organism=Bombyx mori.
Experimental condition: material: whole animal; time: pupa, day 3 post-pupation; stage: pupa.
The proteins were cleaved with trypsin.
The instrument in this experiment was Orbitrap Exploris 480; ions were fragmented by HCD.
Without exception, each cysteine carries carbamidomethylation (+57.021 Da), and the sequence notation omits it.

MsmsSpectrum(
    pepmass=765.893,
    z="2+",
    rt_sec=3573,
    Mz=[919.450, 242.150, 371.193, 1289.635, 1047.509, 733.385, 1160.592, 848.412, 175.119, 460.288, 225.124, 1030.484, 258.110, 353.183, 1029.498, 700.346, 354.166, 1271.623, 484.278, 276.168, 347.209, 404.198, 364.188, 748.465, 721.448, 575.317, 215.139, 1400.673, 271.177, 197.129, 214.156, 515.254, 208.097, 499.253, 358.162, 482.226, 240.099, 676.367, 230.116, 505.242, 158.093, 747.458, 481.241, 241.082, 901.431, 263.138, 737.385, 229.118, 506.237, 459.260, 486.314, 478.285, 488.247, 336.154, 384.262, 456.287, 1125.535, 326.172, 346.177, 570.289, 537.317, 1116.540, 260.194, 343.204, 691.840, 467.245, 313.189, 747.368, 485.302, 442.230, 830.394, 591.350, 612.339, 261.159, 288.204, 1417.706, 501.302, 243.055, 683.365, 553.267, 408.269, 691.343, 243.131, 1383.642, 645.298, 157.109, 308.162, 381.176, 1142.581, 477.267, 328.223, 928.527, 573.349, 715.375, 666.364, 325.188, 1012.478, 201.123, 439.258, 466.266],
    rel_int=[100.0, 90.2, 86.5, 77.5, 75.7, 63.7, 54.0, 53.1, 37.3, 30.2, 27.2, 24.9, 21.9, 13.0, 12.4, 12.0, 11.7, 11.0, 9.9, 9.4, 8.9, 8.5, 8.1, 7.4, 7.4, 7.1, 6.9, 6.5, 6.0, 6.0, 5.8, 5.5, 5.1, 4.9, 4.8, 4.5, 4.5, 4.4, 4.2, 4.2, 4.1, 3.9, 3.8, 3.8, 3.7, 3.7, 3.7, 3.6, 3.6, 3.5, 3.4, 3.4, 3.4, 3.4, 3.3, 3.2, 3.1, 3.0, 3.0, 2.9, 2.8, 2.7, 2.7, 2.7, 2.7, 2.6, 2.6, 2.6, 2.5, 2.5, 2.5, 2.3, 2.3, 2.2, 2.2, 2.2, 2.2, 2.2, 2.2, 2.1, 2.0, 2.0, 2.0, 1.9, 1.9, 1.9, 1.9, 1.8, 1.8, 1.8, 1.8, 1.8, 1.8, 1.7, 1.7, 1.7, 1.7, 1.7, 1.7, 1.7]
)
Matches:
#1 IQELQADGTDLATR: firm, 99%
Modifications: none
Calculated monoisotopic mass: 1529.7686 Da
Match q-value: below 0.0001
Precursor neutral mass: 1529.771 Da
Fragment assignments: {"y1": 175.119, "y2": 276.168, "y4": 460.288, "y5": 575.317, "y6": 676.367, "y7": 733.385, "y8": 848.412, "y9": 919.450, "y10": 1047.509, "y11": 1160.592, "y12": 1289.635, "y13": 1417.706, "b2": 242.150, "b3": 371.193, "b4": 484.278, "b5": 612.339, "y1-H2O": 157.109, "y1-NH3": 158.093, "y7-H2O": 715.375, "y9-H2O": 901.431, "y10-H2O": 1029.498, "y10-NH3": 1030.484, "y10-H2O²⁺": 515.254, "y11-H2O": 1142.581, "y12-H2O": 1271.623, "y13-NH3": 1400.673, "y13-H2O²⁺": 700.346, "b2-NH3": 225.124, "b3-H2O": 353.183, "b3-NH3": 354.166, "b4-H2O": 466.266, "a2": 214.156, "DL-CO internal": 201.123, "DL internal": 229.118, "QE-CO internal": 230.116, "QE-H2O internal": 240.099, "QE internal": 258.110, "LQA internal": 313.189, "ELQA internal": 442.230, "QELQ internal": 499.253}